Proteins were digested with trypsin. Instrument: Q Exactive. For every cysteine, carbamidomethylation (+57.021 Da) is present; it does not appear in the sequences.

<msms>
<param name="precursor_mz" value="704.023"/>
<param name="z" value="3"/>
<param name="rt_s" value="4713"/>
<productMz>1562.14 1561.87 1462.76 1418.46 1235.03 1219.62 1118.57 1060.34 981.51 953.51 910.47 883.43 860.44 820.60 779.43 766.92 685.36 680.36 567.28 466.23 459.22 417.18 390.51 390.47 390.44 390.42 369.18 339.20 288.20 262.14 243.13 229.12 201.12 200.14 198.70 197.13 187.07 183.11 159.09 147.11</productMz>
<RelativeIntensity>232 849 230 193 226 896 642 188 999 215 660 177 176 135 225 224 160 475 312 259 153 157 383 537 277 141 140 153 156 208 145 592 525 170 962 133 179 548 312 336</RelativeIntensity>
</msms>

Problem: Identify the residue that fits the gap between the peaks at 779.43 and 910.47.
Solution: Taking the difference yields 131.04, in agreement with methionine (M), residue mass 131.04.

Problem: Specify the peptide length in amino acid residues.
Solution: Number of residues: 19.

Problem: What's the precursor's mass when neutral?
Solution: The expression (m/z − 1.00728) × 3 evaluates to 2109.047 Da.

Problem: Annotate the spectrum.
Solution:
- y1 +K, 147.11
- y2 +D, 262.14
- y4 +GF, 466.23
- y5 +T, 567.28
- y6 +L, 680.36
- y7 +V, 779.43
- y8 +M, 910.47
- y9 +A, 981.51
- y10 +H, 1118.57
- y11 +T, 1219.62
- y14^2 +SLL, 766.92
- b2 +LD, 229.12
- a2, 201.12
- internal-GE, 187.07

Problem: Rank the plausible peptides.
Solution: LDYGESLLTHAMVLTGFDK [0.99]

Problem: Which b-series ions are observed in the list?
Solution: b2.

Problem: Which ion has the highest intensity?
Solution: The peak at m/z 981.51 belongs to y9, i.e. the last 9 residues (AMVLTGFDK), charge 1+.

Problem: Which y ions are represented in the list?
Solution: y1, y2, y4, y5, y6, y7, y8, y9, y10, y11 and y14.

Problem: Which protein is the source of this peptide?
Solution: Aminopeptidase (FUT82_09760, A0AAE6IU81, Treponema phagedenis), residues 353 to 371; the same sequence is also encoded elsewhere (other genes: 1).